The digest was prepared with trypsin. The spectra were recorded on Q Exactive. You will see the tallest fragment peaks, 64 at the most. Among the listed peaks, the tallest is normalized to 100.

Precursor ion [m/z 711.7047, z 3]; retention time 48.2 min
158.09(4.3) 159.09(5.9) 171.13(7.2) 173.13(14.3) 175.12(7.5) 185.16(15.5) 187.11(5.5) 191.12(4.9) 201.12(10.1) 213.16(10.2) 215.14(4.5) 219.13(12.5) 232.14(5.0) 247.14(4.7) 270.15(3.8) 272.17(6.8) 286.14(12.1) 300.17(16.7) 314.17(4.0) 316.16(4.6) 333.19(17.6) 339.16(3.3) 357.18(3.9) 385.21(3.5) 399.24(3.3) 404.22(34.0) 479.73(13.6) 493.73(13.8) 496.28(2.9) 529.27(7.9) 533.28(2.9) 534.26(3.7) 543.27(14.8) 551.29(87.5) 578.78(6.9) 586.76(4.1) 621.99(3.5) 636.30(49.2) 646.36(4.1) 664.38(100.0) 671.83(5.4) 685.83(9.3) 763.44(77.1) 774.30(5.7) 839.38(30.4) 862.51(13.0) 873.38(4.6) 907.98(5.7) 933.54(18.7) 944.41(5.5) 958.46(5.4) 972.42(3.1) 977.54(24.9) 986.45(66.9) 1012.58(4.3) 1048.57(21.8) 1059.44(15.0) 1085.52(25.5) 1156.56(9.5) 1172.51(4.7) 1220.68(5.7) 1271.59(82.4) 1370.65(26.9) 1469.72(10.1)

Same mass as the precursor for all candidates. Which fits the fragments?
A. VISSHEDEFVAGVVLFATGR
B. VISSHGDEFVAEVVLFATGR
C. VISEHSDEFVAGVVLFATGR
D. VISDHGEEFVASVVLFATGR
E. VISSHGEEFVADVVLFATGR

The peptide is VISSHGEEFVADVVLFATGR (E). Count of matched b and y ions: 14 for A, 16 for B, 14 for C, 14 for D and 23 for E.

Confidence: confident
Labelled peaks: 175.12 [y1 +R] | 232.14 [y2 +G] | 333.19 [y3 +T] | 404.22 [y4 +A] | 551.29 [y5 +F] | 664.38 [y6 +L] | 763.44 [y7 +V] | 862.51 [y8 +V] | 977.54 [y9 +D] | 1048.57 [y10 +A] | 213.16 [b2 +VI] | 839.38 [b8] | 986.45 [b9 +F] | 493.73 [b9^2] | 1085.52 [b10 +V] | 543.27 [b10^2] | 1156.56 [b11 +A] | 578.78 [b11^2] | 1271.59 [b12 +D] | 636.30 [b12^2] | 1370.65 [b13 +V] | 685.83 [b13^2] | 1469.72 [b14 +V] | 158.09 [y1-NH3] | 316.16 [y3-NH3] | 533.28 [y5-H2O] | 534.26 [y5-NH3] | 646.36 [y6-H2O] | 185.16 [a2] | 958.46 [a9] | 173.13 [int IS-CO] | 201.12 [int IS] | 247.14 [int FV] | 286.14 [int VAD] | 314.17 [int DVV] | 385.21 [int VADV]